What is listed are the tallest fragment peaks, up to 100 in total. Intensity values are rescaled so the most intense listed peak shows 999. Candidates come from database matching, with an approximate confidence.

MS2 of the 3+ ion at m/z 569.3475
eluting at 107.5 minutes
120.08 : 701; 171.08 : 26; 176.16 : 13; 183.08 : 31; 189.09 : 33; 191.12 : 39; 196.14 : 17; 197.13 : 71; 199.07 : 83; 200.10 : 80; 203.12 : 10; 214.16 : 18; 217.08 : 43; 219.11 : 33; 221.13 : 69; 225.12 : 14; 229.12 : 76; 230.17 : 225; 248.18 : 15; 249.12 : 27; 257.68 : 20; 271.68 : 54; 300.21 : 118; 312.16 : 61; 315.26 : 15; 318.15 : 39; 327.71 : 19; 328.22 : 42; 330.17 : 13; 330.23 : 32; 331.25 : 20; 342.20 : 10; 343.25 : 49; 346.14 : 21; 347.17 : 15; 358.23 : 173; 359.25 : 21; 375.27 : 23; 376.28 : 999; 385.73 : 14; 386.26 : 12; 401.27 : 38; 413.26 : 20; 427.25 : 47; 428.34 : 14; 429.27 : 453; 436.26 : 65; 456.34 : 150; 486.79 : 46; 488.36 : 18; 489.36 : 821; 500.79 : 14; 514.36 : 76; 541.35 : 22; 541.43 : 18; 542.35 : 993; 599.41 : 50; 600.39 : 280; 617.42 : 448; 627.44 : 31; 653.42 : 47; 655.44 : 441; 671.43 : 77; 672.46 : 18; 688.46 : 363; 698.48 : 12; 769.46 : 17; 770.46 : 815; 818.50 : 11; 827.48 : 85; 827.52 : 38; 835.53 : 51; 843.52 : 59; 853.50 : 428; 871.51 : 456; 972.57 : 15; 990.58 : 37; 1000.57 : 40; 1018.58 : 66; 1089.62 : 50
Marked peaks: 376.28 y1 +K(tmt); 489.36 y2 +L; 617.42 y3 +Q; 688.46 y4 +A; 835.53 y5 +F; 358.23 b1 +(tmt)-Q; 429.27 b2 +A; 542.35 b3 +L; 655.44 b4 +I; 770.46 b5 +D; 871.51 b6 +T; 1018.58 b7 +F; 1089.62 b8 +A; 359.25 y1-NH3; 599.41 y3-H2O; 600.39 y3-NH3; 671.43 y4-NH3; 818.50 y5-NH3; 853.50 b6-H2O; 1000.57 b7-H2O; 330.23 a1; 401.27 a2; 514.36 a3; 627.44 a4; 843.52 a6; 990.58 a7; 189.09 int. DT-CO; 191.12 int. FA-CO; 199.07 int. DT-H2O; 200.10 int. AQ; 217.08 int. DT; 219.11 int. FA; 221.13 int. TF-CO; 229.12 int. ID; 249.12 int. TF; 312.16 int. IDT-H2O; 330.17 int. IDT; 342.20 int. LID; 347.17 int. FAQ; 120.08 immonium F; 230.17 cleaved tag
Assignment: (tmt)-QALIDTFAQLK(tmt)
Certainty: 0.99
Other possibilities: none
Theoretical neutral mass: 1705.0180 Da; Precursor error: +1.6 ppm; Explained intensity: 87%; Backbone bonds with an ion: 10 of 10; Protein: GM04645p (Ugt302C1, Q9VGT3); Protein positions: 312-322; Neutral mass: 1705.021 Da; Stretches of unproven order: none

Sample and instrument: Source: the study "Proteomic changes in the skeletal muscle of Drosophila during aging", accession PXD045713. The sample was taken from Drosophila melanogaster. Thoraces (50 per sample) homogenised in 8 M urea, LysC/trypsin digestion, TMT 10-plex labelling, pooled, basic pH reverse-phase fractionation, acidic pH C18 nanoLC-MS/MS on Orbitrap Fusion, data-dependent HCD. Sample conditions: run type: fraction series; strain: w1118; material: thorax (skeletal muscle), male; mixed conditions: age 1 week and 8 weeks; fraction: 15. Cleavage enzyme: trypsin. The instrument was Orbitrap Fusion, and the fragmentation method was HCD.